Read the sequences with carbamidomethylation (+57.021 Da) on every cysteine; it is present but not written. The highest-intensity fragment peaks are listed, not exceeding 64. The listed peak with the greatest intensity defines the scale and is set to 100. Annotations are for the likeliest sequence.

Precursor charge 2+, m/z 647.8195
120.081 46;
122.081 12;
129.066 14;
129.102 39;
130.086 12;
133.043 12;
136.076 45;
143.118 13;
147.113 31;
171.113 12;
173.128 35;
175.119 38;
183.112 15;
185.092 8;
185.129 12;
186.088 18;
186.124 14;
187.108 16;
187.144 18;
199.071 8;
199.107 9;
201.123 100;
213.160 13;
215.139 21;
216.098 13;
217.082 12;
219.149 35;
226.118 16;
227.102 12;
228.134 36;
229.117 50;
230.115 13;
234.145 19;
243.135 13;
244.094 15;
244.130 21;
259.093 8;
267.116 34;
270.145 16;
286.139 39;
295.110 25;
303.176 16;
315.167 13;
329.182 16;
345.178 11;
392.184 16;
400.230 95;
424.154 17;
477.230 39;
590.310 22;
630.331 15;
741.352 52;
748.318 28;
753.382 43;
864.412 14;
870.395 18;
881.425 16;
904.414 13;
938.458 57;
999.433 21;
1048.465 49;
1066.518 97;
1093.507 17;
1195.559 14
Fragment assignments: a2 201.123 | y10 1066.518 | y8 938.458 | b2 229.117 | imm(Y) 136.076 | y6 753.382 | b3 286.139 | y4 477.230 | y1-H2O 129.102 | y1 147.113 | y5 590.310 | y2 234.145 | internal GAG 186.088 | y11 1195.559 | y7-NH3 864.412 | y1-NH3 130.086 | y3-H2O 345.178
Top hit: VEGAGQYINESK, probability 0.99
Modifications: none; Molecular formula: C55H87N15O21; Bonds covered: 9 of 11; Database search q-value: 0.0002; Measured neutral mass: 1293.624 Da; Residues the ladder does not order: G5-Q6, N9-E10

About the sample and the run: The digestion used trypsin. Precursors were fragmented using HCD.